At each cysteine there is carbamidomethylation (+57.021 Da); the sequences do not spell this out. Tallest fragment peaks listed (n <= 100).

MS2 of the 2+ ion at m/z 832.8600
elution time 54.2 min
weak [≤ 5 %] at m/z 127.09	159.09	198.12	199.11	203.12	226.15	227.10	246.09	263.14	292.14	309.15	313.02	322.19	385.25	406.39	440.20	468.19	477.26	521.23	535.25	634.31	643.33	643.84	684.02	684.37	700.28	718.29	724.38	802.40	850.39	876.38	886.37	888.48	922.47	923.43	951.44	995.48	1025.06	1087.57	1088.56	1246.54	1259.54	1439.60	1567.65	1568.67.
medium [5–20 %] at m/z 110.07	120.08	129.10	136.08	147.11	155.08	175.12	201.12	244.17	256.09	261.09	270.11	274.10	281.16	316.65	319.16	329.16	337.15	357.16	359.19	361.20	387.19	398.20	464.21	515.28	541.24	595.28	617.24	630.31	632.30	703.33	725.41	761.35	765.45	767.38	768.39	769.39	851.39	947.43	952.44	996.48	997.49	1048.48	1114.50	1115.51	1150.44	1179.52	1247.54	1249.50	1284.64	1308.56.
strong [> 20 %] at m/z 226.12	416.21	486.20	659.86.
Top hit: PGAMEMTWMDVPGDK
Match confidence: 99%
Next best: none in contention
Elemental formula: C71H109N17O23S3 | Measured neutral mass: 1663.705 Da
Fragment ions:
m/z 416.21: y4
m/z 226.12: b3
m/z 486.20: b5
m/z 515.28: y5
m/z 155.08: b2
m/z 1048.48: y9
m/z 1179.52: y10
m/z 1308.56: y11
m/z 947.43: y8
m/z 147.11: y1
m/z 630.31: y6
m/z 270.11: internal PGD
m/z 329.16: a4
m/z 1150.44: b10
m/z 617.24: b6
m/z 761.35: y7
m/z 129.10: y1-H2O
m/z 357.16: b4
m/z 1249.50: b11
m/z 319.16: y3
m/z 398.20: y4-H2O
m/z 261.09: internal ME
m/z 1439.60: y12
m/z 159.09: imm. W
m/z 127.09: a2
m/z 700.28: b7-H2O
m/z 718.29: b7
m/z 198.12: a3
m/z 1567.65: y14
m/z 468.19: b5-H2O

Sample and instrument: Organism of origin: Homo sapiens. For these spectra the fragmentation method was HCD.